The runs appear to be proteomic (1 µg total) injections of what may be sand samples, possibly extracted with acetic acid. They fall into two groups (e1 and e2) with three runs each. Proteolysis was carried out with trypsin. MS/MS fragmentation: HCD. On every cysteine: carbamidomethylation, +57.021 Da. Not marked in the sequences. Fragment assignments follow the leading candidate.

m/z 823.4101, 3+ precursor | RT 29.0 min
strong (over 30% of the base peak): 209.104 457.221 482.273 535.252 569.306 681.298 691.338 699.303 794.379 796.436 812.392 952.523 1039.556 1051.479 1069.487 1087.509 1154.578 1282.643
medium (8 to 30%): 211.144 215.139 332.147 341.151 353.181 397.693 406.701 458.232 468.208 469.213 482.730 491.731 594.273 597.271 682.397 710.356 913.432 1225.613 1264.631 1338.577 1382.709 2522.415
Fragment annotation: y(13)+ (1282.643) | y(5)+ (569.306) | b(9)++ (457.221) | y(4)+ (482.273) | b(7)+ (699.303) | y(7)+ (796.436) | b(11)-H2O+ (1069.487) | b(8)+ (812.392) | y(11)+ (1154.578) | b(2)+ (209.104) | b(7)-H2O+ (681.298) | y(10)+ (1039.556) | b(11)-H2O++ (535.252) | y(9)+ (952.523) | b(8)-H2O+ (794.379) | b(11)+ (1087.509) | b(9)+ (913.432) | b(7)-H2O++ (341.151) | b(8)-H2O++ (397.693) | b(8)++ (406.701) | y(6)+ (682.397) | internal-IT (215.139) | y(12)+ (1225.613) | b(10)-H2O++ (491.731) | b(6)-H2O+ (594.273) | y(13)-H2O+ (1264.631)
Putative IDs:
1. HATSQSSITSSVGADSGVNLSPTHK [confident, 99%]
Modified residues: none
Error: +5.9 ppm
Explained intensity: 75%
Backbone bonds with an ion: 14 of 24
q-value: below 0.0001